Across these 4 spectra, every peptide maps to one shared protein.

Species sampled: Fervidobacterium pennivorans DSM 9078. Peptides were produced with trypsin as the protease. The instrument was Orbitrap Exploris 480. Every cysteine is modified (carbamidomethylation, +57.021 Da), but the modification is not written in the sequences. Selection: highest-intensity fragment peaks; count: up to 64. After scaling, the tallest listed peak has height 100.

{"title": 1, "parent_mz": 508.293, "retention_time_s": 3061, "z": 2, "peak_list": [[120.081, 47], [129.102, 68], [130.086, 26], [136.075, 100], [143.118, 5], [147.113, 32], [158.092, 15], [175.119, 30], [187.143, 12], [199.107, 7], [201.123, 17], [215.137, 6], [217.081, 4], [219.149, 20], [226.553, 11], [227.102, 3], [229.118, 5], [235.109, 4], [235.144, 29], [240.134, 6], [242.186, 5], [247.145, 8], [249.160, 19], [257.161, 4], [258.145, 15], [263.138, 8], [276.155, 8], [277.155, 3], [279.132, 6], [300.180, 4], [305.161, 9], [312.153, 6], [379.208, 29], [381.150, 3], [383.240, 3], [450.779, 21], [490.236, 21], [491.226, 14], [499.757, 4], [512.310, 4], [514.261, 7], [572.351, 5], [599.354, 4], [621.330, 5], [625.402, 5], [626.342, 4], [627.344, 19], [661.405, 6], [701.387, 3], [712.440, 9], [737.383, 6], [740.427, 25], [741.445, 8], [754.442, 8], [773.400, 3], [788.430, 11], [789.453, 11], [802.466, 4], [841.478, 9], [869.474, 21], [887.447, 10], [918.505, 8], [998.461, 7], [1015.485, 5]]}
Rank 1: DIREILEK
Probability: 99%
Peak identities: 129.102 = y1-H2O, 130.086 = y1-NH3, 147.113 = y1, 201.123 = a2, 229.118 = b2, 258.145 = y2-H2O, 276.155 = y2, 450.779 = y7++, 514.261 = b4, 599.354 = a5, 627.344 = b5, 712.440 = a6, 740.427 = b6, 841.478 = a7, 869.474 = b7

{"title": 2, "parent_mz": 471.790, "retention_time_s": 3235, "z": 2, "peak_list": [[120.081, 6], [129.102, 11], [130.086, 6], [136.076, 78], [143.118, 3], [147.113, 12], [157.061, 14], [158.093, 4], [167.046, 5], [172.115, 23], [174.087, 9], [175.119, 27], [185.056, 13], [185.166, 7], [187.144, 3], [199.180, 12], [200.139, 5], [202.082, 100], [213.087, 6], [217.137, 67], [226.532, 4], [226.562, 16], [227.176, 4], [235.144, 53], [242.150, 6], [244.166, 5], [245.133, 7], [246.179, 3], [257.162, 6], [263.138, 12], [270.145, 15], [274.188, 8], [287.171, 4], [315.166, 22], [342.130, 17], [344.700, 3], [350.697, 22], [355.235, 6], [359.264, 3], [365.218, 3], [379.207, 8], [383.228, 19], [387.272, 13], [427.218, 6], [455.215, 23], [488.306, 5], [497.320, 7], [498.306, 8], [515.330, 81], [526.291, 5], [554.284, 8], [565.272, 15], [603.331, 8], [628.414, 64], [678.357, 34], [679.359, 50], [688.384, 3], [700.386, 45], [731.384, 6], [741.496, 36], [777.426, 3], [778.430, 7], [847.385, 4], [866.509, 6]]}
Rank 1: SNLIQIVR
Probability: 99%
Peak identities: 158.093 = y1-NH3, 174.087 = a2, 175.119 = y1, 185.056 = b2-NH3, 202.082 = b2, 257.162 = y2-NH3, 274.188 = y2, 287.171 = a3, 315.166 = b3, 355.235 = int(LIQ), 387.272 = y3, 497.320 = y4-H2O, 498.306 = y4-NH3, 515.330 = y4, 628.414 = y5, 741.496 = y6
Further peaks fit a co-eluting peptide: MLPDELVK/2 at m/z 472.76, with 147.113 = y1, 245.133 = b2, 246.179 = y2, 359.264 = y3, 488.306 = y4, 603.331 = y5, 700.386 = y6

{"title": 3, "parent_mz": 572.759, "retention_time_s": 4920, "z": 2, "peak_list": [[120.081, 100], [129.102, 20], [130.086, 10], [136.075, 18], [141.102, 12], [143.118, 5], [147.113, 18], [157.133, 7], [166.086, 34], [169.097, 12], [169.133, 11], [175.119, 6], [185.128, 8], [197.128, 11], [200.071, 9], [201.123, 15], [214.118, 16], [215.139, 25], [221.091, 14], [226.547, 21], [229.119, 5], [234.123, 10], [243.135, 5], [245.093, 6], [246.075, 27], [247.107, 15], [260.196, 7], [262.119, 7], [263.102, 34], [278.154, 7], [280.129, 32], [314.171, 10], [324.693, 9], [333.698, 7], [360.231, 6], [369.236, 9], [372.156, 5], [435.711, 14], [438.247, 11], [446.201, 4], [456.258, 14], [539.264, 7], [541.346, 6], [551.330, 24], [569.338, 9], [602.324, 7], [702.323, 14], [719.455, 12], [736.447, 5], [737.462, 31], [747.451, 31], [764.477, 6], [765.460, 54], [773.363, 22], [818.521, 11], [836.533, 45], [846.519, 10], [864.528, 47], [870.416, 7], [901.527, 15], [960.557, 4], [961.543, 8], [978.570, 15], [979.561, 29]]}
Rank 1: (pyro)-QYPAYNFMK
Probability: 99%
Peak identities: 120.081 = F immonium, 129.102 = y1-H2O, 130.086 = y1-NH3, 136.075 = Y immonium, 147.113 = y1, 247.107 = a2, 278.154 = y2, 372.156 = b3, 435.711 = y7++, 446.201 = int(PAYN), 539.264 = y4, 702.323 = y5, 773.363 = y6, 870.416 = y7

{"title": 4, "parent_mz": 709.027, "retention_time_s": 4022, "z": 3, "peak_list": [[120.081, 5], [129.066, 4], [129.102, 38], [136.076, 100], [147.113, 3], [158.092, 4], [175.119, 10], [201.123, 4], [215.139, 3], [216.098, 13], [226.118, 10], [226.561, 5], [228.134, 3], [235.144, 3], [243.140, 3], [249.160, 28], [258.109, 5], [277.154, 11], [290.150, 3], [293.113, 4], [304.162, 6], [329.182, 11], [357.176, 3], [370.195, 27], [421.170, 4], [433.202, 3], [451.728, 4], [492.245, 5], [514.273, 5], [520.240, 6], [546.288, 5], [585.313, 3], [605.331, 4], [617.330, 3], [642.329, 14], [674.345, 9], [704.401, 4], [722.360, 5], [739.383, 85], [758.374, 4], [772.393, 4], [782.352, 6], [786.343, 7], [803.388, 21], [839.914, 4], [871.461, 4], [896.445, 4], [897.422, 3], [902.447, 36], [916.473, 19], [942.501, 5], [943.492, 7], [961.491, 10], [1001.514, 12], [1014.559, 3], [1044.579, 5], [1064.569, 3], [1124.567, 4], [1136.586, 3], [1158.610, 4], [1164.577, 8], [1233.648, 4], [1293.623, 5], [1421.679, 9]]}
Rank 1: YLSQLVGAEYVYPGATHTR
Probability: 99%
Peak identities: 129.066 = int(GA), 136.076 = Y immonium, 158.092 = y1-NH3, 175.119 = y1, 201.123 = int(LS), 216.098 = int(SQ), 226.118 = int(PGA), 228.134 = int(VGA), 249.160 = a2, 258.109 = int(GAE), 277.154 = b2, 293.113 = int(EY), 329.182 = int(LSQ), 357.176 = int(VGAE), 370.195 = y7++, 421.170 = int(GAEY), 451.728 = y8++, 492.245 = b4, 514.273 = y4, 585.313 = y5, 605.331 = b5, 642.329 = y6, 704.401 = b6, 722.360 = y7-NH3, 739.383 = y7, 902.447 = y8, 943.492 = b9-H2O, 961.491 = b9, 1001.514 = y9, 1124.567 = b10, 1164.577 = y10, 1293.623 = y11, 1421.679 = y13

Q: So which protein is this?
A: HD superfamily phosphohydrolase (Ferpe_1463, H9UDD9).

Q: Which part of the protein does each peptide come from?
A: YLSQLVGAEYVYPGATHTR (34-52), QYPAYNFMK (454-462), SNLIQIVR (463-470), DIREILEK (476-483).

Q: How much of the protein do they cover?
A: 9% (44 of 498 residues).